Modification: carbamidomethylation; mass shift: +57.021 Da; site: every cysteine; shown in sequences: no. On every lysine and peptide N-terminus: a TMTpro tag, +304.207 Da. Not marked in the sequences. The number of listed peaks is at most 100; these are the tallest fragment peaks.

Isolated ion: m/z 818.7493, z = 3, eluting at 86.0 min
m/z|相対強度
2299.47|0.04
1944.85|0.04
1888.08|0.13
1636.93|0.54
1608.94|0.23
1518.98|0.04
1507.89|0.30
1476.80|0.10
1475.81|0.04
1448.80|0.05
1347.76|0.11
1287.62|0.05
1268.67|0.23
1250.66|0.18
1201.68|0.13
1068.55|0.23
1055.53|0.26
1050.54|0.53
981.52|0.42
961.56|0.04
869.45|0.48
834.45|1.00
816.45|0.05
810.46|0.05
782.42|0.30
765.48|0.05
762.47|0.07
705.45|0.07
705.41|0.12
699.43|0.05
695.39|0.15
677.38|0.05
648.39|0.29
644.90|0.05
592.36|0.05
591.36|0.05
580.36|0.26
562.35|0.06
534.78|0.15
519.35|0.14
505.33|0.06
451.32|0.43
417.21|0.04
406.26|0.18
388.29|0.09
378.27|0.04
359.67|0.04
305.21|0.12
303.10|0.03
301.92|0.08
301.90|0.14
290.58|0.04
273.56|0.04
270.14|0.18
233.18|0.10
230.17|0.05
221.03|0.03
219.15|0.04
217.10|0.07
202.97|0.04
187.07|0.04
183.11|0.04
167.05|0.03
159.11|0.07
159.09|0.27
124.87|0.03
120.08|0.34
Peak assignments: 451.32 (y1), 580.36 (y2), 695.39 (y3), 782.42 (y4), 869.45 (y5), 1055.53 (y6), 1287.62 (y8), 406.26 (b1), 519.35 (b2), 648.39 (b3), 705.41 (b4), 834.45 (b5), 981.52 (b6), 1068.55 (b7), 1268.67 (b9), 562.35 (y2-18), 677.38 (y3-18), 816.45 (b5-18), 1050.54 (b7-18), 1250.66 (b9-18), 378.27 (a1), 187.07 (internal-EG), 120.08 (Imm-F), 159.09 (Imm-W), 305.21 (cleaved tag)
Call: TLEGEFSVTMWSSDEK (0.99)
Modified residues: only the fixed ones; Formula: C96[13C]14H170N20[15N]4O36S; Calculated monoisotopic mass: 2453.2281 Da; Cleavages seen: 15 of 15; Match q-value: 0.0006; Residues whose order the peaks leave open: none

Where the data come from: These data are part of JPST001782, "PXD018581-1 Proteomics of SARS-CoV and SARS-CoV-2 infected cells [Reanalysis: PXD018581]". Samples were multiplexed with TMT labelling, so each run holds several conditions. Digestion was done with trypsin. MS instrument: Q Exactive HF-X.